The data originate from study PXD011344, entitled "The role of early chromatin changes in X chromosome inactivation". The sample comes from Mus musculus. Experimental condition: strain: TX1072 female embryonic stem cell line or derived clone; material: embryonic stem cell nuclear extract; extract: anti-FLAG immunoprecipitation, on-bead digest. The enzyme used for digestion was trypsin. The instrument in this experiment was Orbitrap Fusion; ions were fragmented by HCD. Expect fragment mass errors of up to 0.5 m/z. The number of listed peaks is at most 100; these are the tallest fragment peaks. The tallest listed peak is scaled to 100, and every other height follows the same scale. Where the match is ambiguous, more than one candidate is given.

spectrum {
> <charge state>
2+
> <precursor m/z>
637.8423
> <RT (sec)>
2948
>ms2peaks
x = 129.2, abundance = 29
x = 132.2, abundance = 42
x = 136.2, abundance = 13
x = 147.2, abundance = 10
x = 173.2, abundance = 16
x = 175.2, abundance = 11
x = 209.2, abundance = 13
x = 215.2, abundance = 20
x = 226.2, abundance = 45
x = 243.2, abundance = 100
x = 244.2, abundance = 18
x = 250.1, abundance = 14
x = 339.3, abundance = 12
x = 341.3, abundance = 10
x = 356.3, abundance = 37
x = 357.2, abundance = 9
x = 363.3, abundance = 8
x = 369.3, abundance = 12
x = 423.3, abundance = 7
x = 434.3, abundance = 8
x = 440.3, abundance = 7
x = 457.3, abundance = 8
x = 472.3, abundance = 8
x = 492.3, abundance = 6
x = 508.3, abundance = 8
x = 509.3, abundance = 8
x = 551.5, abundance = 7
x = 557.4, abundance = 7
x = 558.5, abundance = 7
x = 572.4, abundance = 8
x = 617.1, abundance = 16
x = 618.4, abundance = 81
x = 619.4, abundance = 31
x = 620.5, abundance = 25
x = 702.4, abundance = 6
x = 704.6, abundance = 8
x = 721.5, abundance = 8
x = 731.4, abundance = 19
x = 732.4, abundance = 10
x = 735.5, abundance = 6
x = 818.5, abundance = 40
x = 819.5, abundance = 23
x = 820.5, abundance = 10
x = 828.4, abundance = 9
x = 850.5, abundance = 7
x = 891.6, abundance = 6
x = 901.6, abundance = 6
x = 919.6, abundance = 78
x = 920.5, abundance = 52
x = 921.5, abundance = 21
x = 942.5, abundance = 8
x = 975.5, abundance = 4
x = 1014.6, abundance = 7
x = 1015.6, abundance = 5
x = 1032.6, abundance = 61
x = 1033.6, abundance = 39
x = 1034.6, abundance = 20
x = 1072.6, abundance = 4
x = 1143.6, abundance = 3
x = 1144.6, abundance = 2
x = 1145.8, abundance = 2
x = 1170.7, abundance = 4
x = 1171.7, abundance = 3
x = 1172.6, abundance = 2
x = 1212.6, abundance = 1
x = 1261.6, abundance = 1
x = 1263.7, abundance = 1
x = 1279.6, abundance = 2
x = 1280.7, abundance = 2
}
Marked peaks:
129.2: y1-H2O+
147.2: y1+
215.2: a2+
226.2: b2-NH3+
243.2: b2+
250.1: y2+
339.3: b3-NH3+
356.3: b3+
357.2: b3+ iso1
363.3: y3+
434.3: y4+
440.3: b4-NH3+
457.3: b4+
618.4: y6+
619.4: y6+ iso1
731.4: y7+
732.4: y7+ iso1
818.5: y8+
819.5: y8+ iso1
901.6: y9-H2O+
919.6: y9+
920.5: y9+ iso1
1014.6: y10-H2O+
1032.6: y10+
1033.6: y10+ iso1
1143.6: y11-NH3+
1144.6: y11-NH3+ iso1
Candidates: {"NQLTSLPSAICK": 0.99}
Modified residues: none
Calculated monoisotopic mass: 1273.6700 Da
Intensity explained: 67%
Backbone bonds with an ion: 9 of 11
From protein: Protein flightless-1 homolog (Flii, Q9JJ28)
Position in protein: 279-290
Protein's organism: Mus musculus